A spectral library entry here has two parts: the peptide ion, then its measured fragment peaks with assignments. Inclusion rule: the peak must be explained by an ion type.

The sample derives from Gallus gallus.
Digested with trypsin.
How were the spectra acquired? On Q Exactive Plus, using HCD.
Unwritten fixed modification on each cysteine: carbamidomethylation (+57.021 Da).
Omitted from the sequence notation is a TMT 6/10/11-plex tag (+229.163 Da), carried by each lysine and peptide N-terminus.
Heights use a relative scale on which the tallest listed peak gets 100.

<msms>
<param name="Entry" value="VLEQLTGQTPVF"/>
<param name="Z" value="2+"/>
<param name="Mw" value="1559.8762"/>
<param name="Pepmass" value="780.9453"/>
<MZ>101.071 169.133 171.112 186.087 197.128 199.107 230.169 265.153 287.133 298.174 329.237 362.205 442.321 463.252 571.363 671.425 699.421 784.505 812.504 895.538 913.552 952.556 970.574 1070.633 1098.631 1181.665 1199.674</MZ>
<rel_int>6 100 6 8 73 8 16 15 13 7 19 34 17 7 34 8 83 8 54 8 36 7 22 10 34 10 11</rel_int>
<annotation>"imm. Q" "internal-PV-CO" "internal-TP-CO" "internal-GQ" "internal-PV" "internal-TP" "intact tag" "y2" "internal-TGQ" "internal-TPV" "b1" "y3" "b2" "y4" "b3" "a4" "b4" "a5" "b5" "b6-H2O" "b6" "b7-H2O" "b7" "a8" "b8" "b9-H2O" "b9"</annotation>
</msms>
Confidence in the match: high

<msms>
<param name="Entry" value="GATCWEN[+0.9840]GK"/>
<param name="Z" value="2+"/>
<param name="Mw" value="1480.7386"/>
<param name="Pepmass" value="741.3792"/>
<MZ>230.170 287.190 330.233 358.228 376.273 433.296 459.275 548.324 619.304 677.355 732.376 805.384 863.443 934.428 1049.456 1124.508</MZ>
<rel_int>78 9 11 17 18 100 10 22 11 9 21 12 8 22 50 9</rel_int>
<annotation>"intact tag" "b1" "a2" "b2" "y1" "y2" "b3" "y3" "b4" "y4" "precursor-H2O^2" "b5" "y5" "b6" "b7" "y7"</annotation>
</msms>
Confidence in the match: high

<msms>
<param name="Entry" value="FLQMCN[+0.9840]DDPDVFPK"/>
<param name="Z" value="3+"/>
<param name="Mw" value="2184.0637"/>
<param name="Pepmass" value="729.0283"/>
<MZ>104.053 120.081 213.086 230.170 231.059 237.167 312.153 328.113 349.243 376.274 377.238 391.091 473.327 490.321 506.117 618.378 620.396 749.420 909.444 1254.531 1466.598</MZ>
<rel_int>6 27 27 50 5 18 6 12 5 55 9 8 100 15 8 35 33 25 8 21 6</rel_int>
<annotation>"imm. M" "imm. F" "internal-DP" "intact tag" "internal-N[+0.9840]D" "y2^2" "internal-PDV" "internal-DDP" "a1" "y1" "b1" "internal-CN[+0.9840]D" "y2" "b2" "internal-CN[+0.9840]DD" "b3" "y3" "b4" "b5" "b8" "b10"</annotation>
</msms>
Confidence in the match: fairly high